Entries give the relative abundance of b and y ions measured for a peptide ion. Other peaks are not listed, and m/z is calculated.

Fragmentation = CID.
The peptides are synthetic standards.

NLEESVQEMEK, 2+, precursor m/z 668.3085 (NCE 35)
1108.4827 | 100 (y9)
979.4401 | 73 (y8)
850.3975 | 48 (y7)
536.2385 | 29 (y4)
228.1343 | 20 (b2)
357.1768 | 20 (b3)
763.3655 | 16 (y6)
486.2195 | 15 (b4)
407.1959 | 12 (y3)
800.3785 | 11 (b7)
1189.5042 | 11 (b10)
554.7450 | 10 (y9²⁺)
611.2870 | 10 (y10²⁺)
573.2515 | 8 (b5)
1060.4615 | 7 (b9)
929.4211 | 7 (b8)
276.1554 | 5 (y2)
672.3199 | 2 (b6)
382.1864 | 1 (y6²⁺)
425.7024 | 1 (y7²⁺)
490.2237 | 1 (y8²⁺)
1221.5668 | 1 (y10)
664.2971 | 1 (y5)

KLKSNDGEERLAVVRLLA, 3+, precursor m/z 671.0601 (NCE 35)
942.0391 | 100 (y17²⁺)
821.4496 | 71 (y15²⁺)
885.4971 | 69 (y16²⁺)
570.3666 | 54 (y10²⁺)
571.3562 | 45 (b5)
571.3926 | 45 (y5)
663.3986 | 31 (y12²⁺)
777.9335 | 23 (y14²⁺)
505.8453 | 19 (y9²⁺)
872.4472 | 16 (b8)
686.3832 | 14 (b6)
854.5822 | 10 (y8)
635.8411 | 8 (b11²⁺)
720.8939 | 7 (b13²⁺)
720.9121 | 7 (y13²⁺)
634.8879 | 7 (y11²⁺)
741.4981 | 5 (y7)
579.2991 | 5 (b10²⁺)
242.1863 | 4 (b2)
370.2813 | 4 (b3)
1001.4898 | 2 (b9)
770.4281 | 2 (b14²⁺)
472.3242 | 2 (y4)
1325.7899 | 2 (y12)
1010.6833 | 1 (y9)
961.5627 | 1 (b17²⁺)
371.2527 | 1 (y7²⁺)
457.3133 | 1 (b4)
1139.7260 | 1 (y10)
848.4786 | 1 (b15²⁺)
743.4046 | 1 (b7)
501.2485 | 1 (b9²⁺)
286.1818 | 1 (b5²⁺)
286.2000 | 1 (y5²⁺)
372.2060 | 1 (b7²⁺)
203.1390 | 1 (y2)
229.1603 | 1 (b4²⁺)
316.2231 | 1 (y3)
1157.5909 | 1 (b10)
670.4610 | 1 (y6)
671.3597 | 1 (b12²⁺)
1641.8918 | 1 (y15)
1341.7122 | 1 (b12)
1270.6750 | 1 (b11)
1440.7805 | 1 (b13)
1440.8169 | 1 (y13)

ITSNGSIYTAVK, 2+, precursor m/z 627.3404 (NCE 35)
1039.5419 | 100 (y10)
838.4669 | 26 (y8)
581.3293 | 23 (y5)
952.5098 | 18 (y9)
570.7984 | 18 (y11²⁺)
781.4454 | 15 (y7)
215.1390 | 15 (b2)
694.4134 | 14 (y6)
418.2660 | 13 (y4)
520.2745 | 12 (y10²⁺)
1140.5895 | 11 (y11)
1107.5681 | 9 (b11)
416.2140 | 4 (b4)
317.2183 | 4 (y3)
836.4149 | 3 (b8)
473.2354 | 3 (b5)
560.2675 | 3 (b6)
673.3515 | 2 (b7)
246.1812 | 2 (y2)
1008.4996 | 2 (b10)
476.7585 | 1 (y9²⁺)
937.4625 | 1 (b9)
302.1711 | 1 (b3)
391.2263 | 1 (y7²⁺)

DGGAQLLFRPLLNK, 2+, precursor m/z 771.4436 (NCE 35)
713.9301 | 100 (y13²⁺)
887.5461 | 65 (y7)
1000.6302 | 59 (y8)
958.5105 | 55 (b9)
740.4777 | 42 (y6)
584.3766 | 39 (y5)
1281.7313 | 30 (b12)
1113.7142 | 28 (y9)
1168.6473 | 15 (b11)
641.3693 | 14 (b12²⁺)
542.2569 | 13 (b6)
621.3901 | 13 (y10²⁺)
655.3409 | 11 (b7)
1395.7743 | 11 (b13)
1241.7728 | 7 (y10)
261.1557 | 7 (y2)
685.4194 | 6 (y12²⁺)
301.1143 | 6 (b4)
656.9086 | 6 (y11²⁺)
429.1729 | 5 (b5)
374.2398 | 5 (y3)
802.4094 | 5 (b8)
557.3608 | 4 (y9²⁺)
230.0771 | 3 (b3)
698.3908 | 3 (b13²⁺)
487.3239 | 2 (y4)
500.8188 | 1 (y8²⁺)
1055.5632 | 1 (b10)
528.2853 | 1 (b10²⁺)
1312.8099 | 1 (y11)
1369.8314 | 1 (y12)
444.2767 | 1 (y7²⁺)

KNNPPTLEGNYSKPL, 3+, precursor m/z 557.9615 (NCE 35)
722.3650 | 100 (b13²⁺)
770.8914 | 79 (b14²⁺)
229.1547 | 30 (y2)
444.2816 | 29 (y4)
658.3175 | 26 (b12²⁺)
658.3483 | 26 (y12²⁺)
614.8015 | 26 (b11²⁺)
447.7376 | 22 (b8²⁺)
357.1881 | 17 (b3)
357.2496 | 17 (y3)
778.4094 | 15 (y7)
607.3450 | 14 (y5)
476.2484 | 12 (b9²⁺)
533.2698 | 12 (b10²⁺)
765.4254 | 10 (b7)
454.2296 | 10 (y8²⁺)
454.2408 | 10 (b4)
383.2163 | 7 (b7²⁺)
721.3879 | 7 (y6)
907.4520 | 6 (y8)
389.7083 | 6 (y7²⁺)
652.3413 | 5 (b6)
894.4680 | 5 (b8)
510.7717 | 5 (y9²⁺)
609.8219 | 2 (y11²⁺)
304.1761 | 2 (y5²⁺)
951.4894 | 2 (b9)
361.1976 | 2 (y6²⁺)
715.3698 | 2 (y13²⁺)
243.1452 | 1 (b2)
1065.5323 | 1 (b10)
1315.6277 | 1 (b12)
1315.6892 | 1 (y12)
1228.5957 | 1 (b11)
1020.5360 | 1 (y9)
1121.5837 | 1 (y10)
222.6445 | 1 (y4²⁺)
276.1505 | 1 (b5²⁺)

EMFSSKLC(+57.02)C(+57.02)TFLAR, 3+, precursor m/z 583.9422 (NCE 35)
572.2352 | 100 (b9²⁺)
671.8339 | 59 (y11²⁺)
745.3682 | 46 (y12²⁺)
628.3179 | 38 (y10²⁺)
767.3868 | 17 (y6)
506.3085 | 17 (y4)
359.2401 | 17 (y3)
607.3562 | 12 (y5)
464.2124 | 9 (y7²⁺)
520.7545 | 5 (y8²⁺)
384.1971 | 5 (y6²⁺)
412.2046 | 5 (b7²⁺)
246.1561 | 5 (y2)
261.0904 | 5 (b2)
810.8884 | 3 (y13²⁺)
253.6579 | 3 (y4²⁺)
495.1908 | 2 (b4)
927.4175 | 2 (y7)
710.3178 | 2 (b6)
408.1588 | 2 (b3)
304.1818 | 2 (y5²⁺)
1040.5016 | 2 (y8)
788.3538 | 2 (b13²⁺)
175.1190 | 1 (y1)
823.4019 | 1 (b7)
983.4325 | 1 (b8)
622.7590 | 1 (b10²⁺)
180.1237 | 1 (y3²⁺)
582.2228 | 1 (b5)

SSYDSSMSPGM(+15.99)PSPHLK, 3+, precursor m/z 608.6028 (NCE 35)
825.3685 | 100 (y15²⁺)
825.4287 | 100 (y7)
599.2914 | 55 (y11²⁺)
490.2551 | 31 (y9²⁺)
686.3234 | 30 (y13²⁺)
743.8369 | 27 (y14²⁺)
533.7711 | 24 (y10²⁺)
678.3933 | 21 (y6)
642.8074 | 21 (y12²⁺)
581.3406 | 17 (y5)
839.3478 | 15 (b16²⁺)
339.7003 | 9 (y6²⁺)
453.1616 | 8 (b4)
540.1936 | 8 (b5)
845.2982 | 6 (b8)
979.5030 | 5 (y9)
758.2662 | 4 (b7)
494.3085 | 4 (y4)
868.8846 | 3 (y16²⁺)
627.2256 | 2 (b6)
413.2180 | 2 (y7²⁺)
175.0713 | 2 (b2)
999.3724 | 2 (b10)
260.1969 | 2 (y2)
1146.4078 | 2 (b11)
441.7287 | 2 (y8²⁺)
338.1347 | 1 (b3)
1066.5350 | 1 (y10)
782.8058 | 1 (b15²⁺)
397.2558 | 1 (y3)
882.4502 | 1 (y8)
942.3510 | 1 (b9)
291.1739 | 1 (y5²⁺)
199.1315 | 1 (y3²⁺)
1197.5754 | 1 (y11)
1330.4926 | 1 (b13)

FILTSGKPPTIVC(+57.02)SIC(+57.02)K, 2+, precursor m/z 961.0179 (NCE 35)
1174.5958 | 100 (y10)
747.4399 | 12 (b7)
1359.7123 | 9 (y12)
766.3586 | 8 (y6)
830.9417 | 5 (y15²⁺)
1446.7444 | 5 (y13)
1254.7456 | 4 (b12)
667.2902 | 4 (y5)
619.3450 | 4 (b6)
1302.6908 | 4 (y11)
374.2438 | 4 (b3)
1155.6772 | 3 (b11)
1614.8923 | 3 (b15)
1077.5431 | 3 (y9)
774.3997 | 3 (y14²⁺)
475.2915 | 2 (b4)
887.4837 | 2 (y16²⁺)
887.9651 | 2 (b16²⁺)
879.4427 | 2 (y7)
562.3235 | 2 (b5)
723.8758 | 2 (y13²⁺)
507.2596 | 2 (y4)
844.4927 | 2 (b8)
307.1435 | 1 (y2)
587.8016 | 1 (y10²⁺)
627.8765 | 1 (b12²⁺)
1042.5931 | 1 (b10)
1501.8083 | 1 (b14)
1414.7762 | 1 (b13)
1547.7920 | 1 (y14)
539.2752 | 1 (y9²⁺)
680.3598 | 1 (y12²⁺)
980.4904 | 1 (y8)
651.8491 | 1 (y11²⁺)
1660.8761 | 1 (y15)
420.2275 | 1 (y3)
941.5455 | 1 (b9)
471.2764 | 1 (b9²⁺)
521.8002 | 1 (b10²⁺)
490.7488 | 1 (y8²⁺)

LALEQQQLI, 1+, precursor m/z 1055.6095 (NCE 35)
924.5149 | 100 (b8)
811.4308 | 41 (b7)
683.3723 | 14 (b6)
871.4883 | 6 (y7)
555.3137 | 5 (b5)
629.3617 | 5 (y5)
758.4043 | 3 (y6)
501.3031 | 2 (y4)
942.5255 | 2 (y8)
427.2551 | 1 (b4)
373.2445 | 1 (y3)

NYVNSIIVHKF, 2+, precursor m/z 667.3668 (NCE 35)
957.5516 | 100 (y8)
1056.6200 | 66 (y9)
377.1819 | 53 (b3)
643.3926 | 51 (y5)
584.8273 | 49 (b10²⁺)
528.8137 | 45 (y9²⁺)
431.2401 | 43 (y3)
530.3085 | 40 (y4)
278.1135 | 34 (b2)
1040.5524 | 34 (b9)
843.5087 | 31 (y7)
294.1812 | 29 (y2)
610.3453 | 25 (y10²⁺)
756.4767 | 16 (y6)
804.4250 | 10 (b7)
578.2569 | 9 (b5)
903.4935 | 9 (b8)
691.3409 | 9 (b6)
479.2794 | 9 (y8²⁺)
491.2249 | 7 (b4)
1168.6473 | 3 (b10)
422.2580 | 1 (y7²⁺)
322.2000 | 1 (y5²⁺)
1219.6833 | 1 (y10)

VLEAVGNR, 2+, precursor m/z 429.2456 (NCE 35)
645.3315 | 100 (y6)
346.1833 | 57 (y3)
213.1598 | 40 (b2)
512.3079 | 34 (b5)
516.2889 | 32 (y5)
445.2518 | 25 (y4)
413.2395 | 19 (b4)
342.2024 | 15 (b3)
323.1694 | 6 (y6²⁺)
379.7114 | 6 (y7²⁺)
289.1619 | 4 (y2)
569.3293 | 3 (b6)
758.4155 | 3 (y7)
175.1190 | 2 (y1)
223.1295 | 1 (y4²⁺)
683.3723 | 1 (b7)
258.6481 | 1 (y5²⁺)

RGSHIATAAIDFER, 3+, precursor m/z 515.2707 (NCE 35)
438.2208 | 100 (b4)
433.2356 | 86 (b9²⁺)
679.3409 | 84 (y5)
566.2569 | 80 (y4)
750.3781 | 77 (y6)
311.6746 | 53 (b6²⁺)
397.7170 | 47 (b8²⁺)
276.1561 | 43 (b5²⁺)
922.4629 | 42 (y8)
362.1985 | 37 (b7²⁺)
547.2911 | 34 (b11²⁺)
451.2299 | 30 (y3)
821.4152 | 28 (y7)
551.3049 | 24 (b5)
489.7776 | 23 (b10²⁺)
993.5000 | 19 (y9)
622.3251 | 16 (y11²⁺)
622.3420 | 16 (b6)
497.2536 | 13 (y9²⁺)
340.1741 | 12 (y5²⁺)
175.1190 | 12 (y1)
620.8253 | 11 (b12²⁺)
865.4639 | 10 (b9)
375.6927 | 8 (y6²⁺)
461.7351 | 8 (y8²⁺)
219.6140 | 6 (b4²⁺)
411.2112 | 5 (y7²⁺)
723.3896 | 4 (b7)
794.4268 | 4 (b8)
553.7957 | 4 (y10²⁺)
304.1616 | 4 (y2)
226.1186 | 2 (y3²⁺)
301.1619 | 2 (b3)
665.8411 | 1 (y12²⁺)
214.1299 | 1 (b2)
283.6321 | 1 (y4²⁺)
978.5479 | 1 (b10)
1106.5841 | 1 (y10)
1240.6433 | 1 (b12)
1093.5748 | 1 (b11)
151.0846 | 1 (b3²⁺)

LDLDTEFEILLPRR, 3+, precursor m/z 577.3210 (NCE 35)
751.4223 | 100 (y12²⁺)
808.9358 | 27 (y13²⁺)
694.8802 | 20 (y11²⁺)
637.3668 | 16 (y10²⁺)
229.1183 | 8 (b2)
586.8430 | 4 (y9²⁺)
522.3217 | 4 (y8²⁺)
457.2293 | 3 (b4)
342.2024 | 2 (b3)
448.7874 | 1 (y7²⁺)
384.2661 | 1 (y6²⁺)
271.1821 | 1 (y4²⁺)
175.1190 | 1 (y1)
558.2770 | 1 (b5)
687.3196 | 1 (b6)
541.3569 | 1 (y4)
428.2728 | 1 (y3)
778.4219 | 1 (b13²⁺)
327.7241 | 1 (y5²⁺)
1076.5146 | 1 (b9)
214.6400 | 1 (y3²⁺)
1189.5988 | 1 (b10)
834.3880 | 1 (b7)
767.5250 | 1 (y6)
331.2201 | 1 (y2)
963.4305 | 1 (b8)
654.4410 | 1 (y5)
896.5676 | 1 (y7)
1302.6827 | 1 (b11)
1172.6786 | 1 (y9)
1043.6360 | 1 (y8)